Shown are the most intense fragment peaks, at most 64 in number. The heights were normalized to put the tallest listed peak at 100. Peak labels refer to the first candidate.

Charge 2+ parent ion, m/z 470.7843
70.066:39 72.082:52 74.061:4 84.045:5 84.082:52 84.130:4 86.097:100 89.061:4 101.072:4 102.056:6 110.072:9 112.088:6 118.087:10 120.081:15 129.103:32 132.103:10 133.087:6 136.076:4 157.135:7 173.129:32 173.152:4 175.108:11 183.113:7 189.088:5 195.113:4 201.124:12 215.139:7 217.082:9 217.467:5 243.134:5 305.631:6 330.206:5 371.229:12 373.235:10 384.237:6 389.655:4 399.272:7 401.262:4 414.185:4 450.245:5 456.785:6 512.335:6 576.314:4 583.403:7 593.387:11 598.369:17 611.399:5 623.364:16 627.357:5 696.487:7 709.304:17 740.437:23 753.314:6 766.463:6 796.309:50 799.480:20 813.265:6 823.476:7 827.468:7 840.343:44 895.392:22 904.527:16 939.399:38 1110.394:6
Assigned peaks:
118.087: y1
175.108: y2
627.357: y6
740.437: y7
201.124: b2
598.369: b5
766.463: b7
823.476: b8
183.113: b2-H2O
173.129: a2
70.066: P immonium
72.082: V immonium
84.045: Q-NH3 immonium
86.097: L/I immonium
101.072: Q immonium
112.088: R-NH3 immonium
Candidates, best first:
- SLLRQPAGV (98%)
Modifications: none
Mass error: +4.1 ppm
Share of listed intensity explained: 38%
Bond coverage: 5 of 8
Protein: Tectonic-3 (TCTN3, Q6NUS6)
Residues whose order the peaks leave open: S1-L2, R4-Q5, P6-A7

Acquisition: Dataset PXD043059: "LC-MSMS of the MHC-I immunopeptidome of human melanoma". Sample from Homo sapiens. Sample conditions: extract: MHC class I immunoprecipitated peptides. These are peptides measured without any protease digest. Source instrument: orbitrap.